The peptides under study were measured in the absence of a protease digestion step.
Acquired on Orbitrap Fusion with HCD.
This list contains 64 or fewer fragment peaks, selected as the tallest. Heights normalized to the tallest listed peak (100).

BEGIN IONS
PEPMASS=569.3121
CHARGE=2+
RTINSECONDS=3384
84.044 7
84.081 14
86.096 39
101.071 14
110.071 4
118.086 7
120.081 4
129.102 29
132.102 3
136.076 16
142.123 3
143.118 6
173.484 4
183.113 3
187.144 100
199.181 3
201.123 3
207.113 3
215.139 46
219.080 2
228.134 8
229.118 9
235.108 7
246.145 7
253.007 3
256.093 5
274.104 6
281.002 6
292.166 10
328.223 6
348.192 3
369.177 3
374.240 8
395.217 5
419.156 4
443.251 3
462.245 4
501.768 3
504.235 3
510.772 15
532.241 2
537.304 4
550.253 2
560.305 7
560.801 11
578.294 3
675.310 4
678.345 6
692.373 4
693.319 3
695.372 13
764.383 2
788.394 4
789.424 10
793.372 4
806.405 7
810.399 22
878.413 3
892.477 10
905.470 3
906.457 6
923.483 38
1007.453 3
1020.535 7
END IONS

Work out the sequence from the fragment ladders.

The 2+ precursor ion, m/z 569.3121, has neutral mass 1136.610 Da.

y ladder (C-terminus first), start = water + proton (19.018):
y1 118.086: +99.068 = V
y2 246.145: +128.059 = Q
y3 374.240: +128.095 = K
y4 537.304: +163.064 = Y
y6 695.372: +158.068 = maybe A + S, or G + T; order not shown
y7 810.399: +115.027 = D
y8 923.483: +113.084 = L/I
Last y -> MH+ (whole peptide): 214.13 = maybe L/I + T; order not shown

For the b series, read from the N-terminus and start from a proton (1.007):
b2 215.139: +214.132 = maybe L/I + T; order not shown
b3 328.223: +113.084 = L/I
b4 443.251: +115.028 = D
b 764.383: +321.132 = residues not identified by this step
b 892.477: +128.094 = K
b 1020.535: +128.058 = Q
From the last b ion to the whole peptide (MH+ - H2O): 99.07 = V

So far the sequence reads [gap 214.132]LD[gap 158.068]YKQV, with masses in place of the unread parts. I and L are not distinguished.

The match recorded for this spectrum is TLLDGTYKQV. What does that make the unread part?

Gap 214.132 -> TL (214.132)
Gap 158.068 -> GT (158.069)
The whole peptide comes to 1136.608 Da, against 1136.610 measured.

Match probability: 0.99
Peak labels: 84.044 -> Q-NH3 immonium, 84.081 -> K-NH3 immonium, 86.096 -> L/I immonium, 101.071 -> Q immonium, 118.086 -> y1, 136.076 -> Y immonium, 187.144 -> a2, 215.139 -> b2, 228.134 -> y2-H2O, 229.118 -> y2-NH3, 246.145 -> y2, 256.093 -> int. DGT-H2O, 274.104 -> int. DGT, 292.166 -> int. YK, 328.223 -> b3, 348.192 -> y6^2, 374.240 -> y3, 443.251 -> b4, 462.245 -> y8^2, 501.768 -> b9-H2O^2, 510.772 -> b9^2, 537.304 -> y4, 560.305 -> parent-H2O^2, 560.801 -> parent-NH3^2, 678.345 -> y6-NH3, 695.372 -> y6, 764.383 -> b7, 793.372 -> y7-NH3, 810.399 -> y7, 892.477 -> b8, 905.470 -> y8-H2O, 906.457 -> y8-NH3, 923.483 -> y8, 1020.535 -> b9